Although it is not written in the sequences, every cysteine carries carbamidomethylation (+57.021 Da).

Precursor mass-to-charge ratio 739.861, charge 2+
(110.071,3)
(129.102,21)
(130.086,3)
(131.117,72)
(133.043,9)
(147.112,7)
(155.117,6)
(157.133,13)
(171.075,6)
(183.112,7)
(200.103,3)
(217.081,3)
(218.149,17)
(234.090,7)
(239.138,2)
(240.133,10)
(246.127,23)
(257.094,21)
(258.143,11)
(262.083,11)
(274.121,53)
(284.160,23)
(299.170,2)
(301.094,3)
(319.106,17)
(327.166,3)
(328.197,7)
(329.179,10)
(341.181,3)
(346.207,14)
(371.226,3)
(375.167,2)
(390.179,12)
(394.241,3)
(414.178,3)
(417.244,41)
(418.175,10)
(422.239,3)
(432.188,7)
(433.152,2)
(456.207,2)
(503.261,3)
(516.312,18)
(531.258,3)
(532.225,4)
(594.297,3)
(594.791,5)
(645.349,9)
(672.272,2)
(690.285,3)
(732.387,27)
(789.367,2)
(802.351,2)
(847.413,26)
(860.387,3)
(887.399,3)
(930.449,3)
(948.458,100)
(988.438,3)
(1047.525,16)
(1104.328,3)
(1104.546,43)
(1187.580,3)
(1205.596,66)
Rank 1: LCTGVTDSEVAQAK
Probability: 99%
Modified residues: only the fixed ones; Molecular formula: C60H103N17O24S; Monoisotopic mass: 1477.7083 Da; Share of listed intensity explained: 75%; Bond coverage: 12 of 13; Measured neutral mass: 1477.707 Da; Order not shown by the fragments: L1-C2
Explained peaks:
147.11: y1
218.15: y2
346.21: y3
417.24: y4
516.31: y5
645.35: y6
732.39: y7
847.41: y8
948.46: y9
1047.53: y10
1104.55: y11
1205.60: y12
274.12: b2
375.17: b3
432.19: b4
531.26: b5
129.10: y1-H2O
130.09: y1-NH3
328.20: y3-H2O
329.18: y3-NH3
930.45: y9-H2O
1187.58: y12-H2O
594.30: y12-H2O^2
594.79: y12-NH3^2
414.18: b4-H2O
246.13: a2
503.26: a5
200.10: AQ internal
217.08: TD internal
234.09: CT-CO internal
240.13: TGV-H2O internal
258.14: TGV internal
262.08: CT internal
299.17: VAQ internal
301.09: CTG-H2O internal
319.11: CTG internal
418.18: CTGV internal
433.15: TDSE internal
133.04: C(cam) immonium

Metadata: The sample comes from Xenopus tropicalis. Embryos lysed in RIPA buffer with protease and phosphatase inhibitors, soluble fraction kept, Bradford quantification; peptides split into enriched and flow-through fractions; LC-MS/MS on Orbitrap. Experimental condition: material: whole embryo lysate, soluble fraction; genotype: mink1 crispant; treatment: Cas9 with mink1 sgRNA injection; time: stage 10. Instrument = LTQ Orbitrap Elite.